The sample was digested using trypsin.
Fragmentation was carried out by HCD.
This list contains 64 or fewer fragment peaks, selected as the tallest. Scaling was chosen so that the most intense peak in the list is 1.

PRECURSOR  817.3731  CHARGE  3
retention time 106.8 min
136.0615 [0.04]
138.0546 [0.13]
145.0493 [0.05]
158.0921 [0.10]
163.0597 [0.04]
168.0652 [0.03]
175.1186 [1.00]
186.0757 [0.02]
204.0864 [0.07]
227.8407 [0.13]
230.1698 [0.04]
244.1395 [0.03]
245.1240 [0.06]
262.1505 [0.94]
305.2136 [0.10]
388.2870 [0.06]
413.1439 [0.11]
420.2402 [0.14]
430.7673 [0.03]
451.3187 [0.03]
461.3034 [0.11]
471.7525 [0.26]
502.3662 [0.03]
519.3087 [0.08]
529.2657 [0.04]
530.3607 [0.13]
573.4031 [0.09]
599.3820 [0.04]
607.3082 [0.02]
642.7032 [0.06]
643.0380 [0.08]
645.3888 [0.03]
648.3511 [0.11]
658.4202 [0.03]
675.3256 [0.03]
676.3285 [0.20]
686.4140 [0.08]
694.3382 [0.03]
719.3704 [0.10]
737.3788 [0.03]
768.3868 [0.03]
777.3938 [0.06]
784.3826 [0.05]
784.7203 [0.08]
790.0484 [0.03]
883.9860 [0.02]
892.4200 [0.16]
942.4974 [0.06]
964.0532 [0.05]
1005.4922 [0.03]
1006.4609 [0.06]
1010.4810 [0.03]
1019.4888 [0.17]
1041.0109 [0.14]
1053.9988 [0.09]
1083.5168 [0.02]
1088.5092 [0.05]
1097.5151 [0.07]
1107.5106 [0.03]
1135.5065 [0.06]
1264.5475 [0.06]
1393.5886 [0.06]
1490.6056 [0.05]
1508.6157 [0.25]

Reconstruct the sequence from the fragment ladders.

At charge 3+, a precursor m/z of 817.3731 gives a neutral mass of 2449.097 Da.

Here is the y series, read from the C-terminus and starting from water plus a proton (19.018):
y1 175.1186: +156.1008 = R
y2 262.1505: +87.0319 = S
y3 413.1439: +150.9934 = C(+47.98)
y5 942.4974: +529.3535 = tentatively K(+304.21) + P, order unknown
Delta mass, final y ion to intact peptide (MH+): 1507.61 = a gap, left open

Here is the b series, read from the N-terminus and starting from a proton (1.007):
b1 420.2402: +419.2329 = D with the terminal +304.21
b2 519.3087: +99.0685 = V
b3 648.3511: +129.0424 = E
b4 777.3938: +129.0427 = E
b5 892.4200: +115.0262 = D
b6 1006.4609: +114.0409 = N
b7 1135.5065: +129.0456 = E
b8 1264.5475: +129.0410 = E
b9 1393.5886: +129.0411 = E
b10 1508.6157: +115.0271 = D

That gives [TMTpro]-DVEEDNEEED(529.3535 Da)C[Trioxidation]SR; these steps do not settle the rest.

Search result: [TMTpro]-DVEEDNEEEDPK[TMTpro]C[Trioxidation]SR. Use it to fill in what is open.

Gap 529.3535 -> PK[TMTpro] (529.355)
Its calculated mass is 2449.105 Da, and the precursor gives 2449.097.

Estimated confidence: fairly high, 90%
Annotation: 175.1186 (y1), 262.1505 (y2), 471.7525 (y5 2+), 1508.6157 (b10), 1019.4888 (b12 2+), 892.4200 (b5), 420.2402 (b1), 530.3607 (int. PK[TMTpro]), 648.3511 (b3), 413.1439 (y3), 305.2136 (cleaved tag), 158.0921 (y1-NH3), 519.3087 (b2), 1135.5065 (b7), 777.3938 (b4), 1264.5475 (b8), 1006.4609 (b6), 942.4974 (y5), 1393.5886 (b9), 245.1240 (y2-NH3), 1490.6056 (b10-H2O), 529.2657 (y6 2+), 502.3662 (int. PK[TMTpro]-CO), 768.3868 (int. PK[TMTpro]C[Trioxidation]S), 244.1395 (y2-H2O), 1010.4810 (b12-H2O 2+), 645.3888 (int. DPK[TMTpro]), 1107.5106 (a7)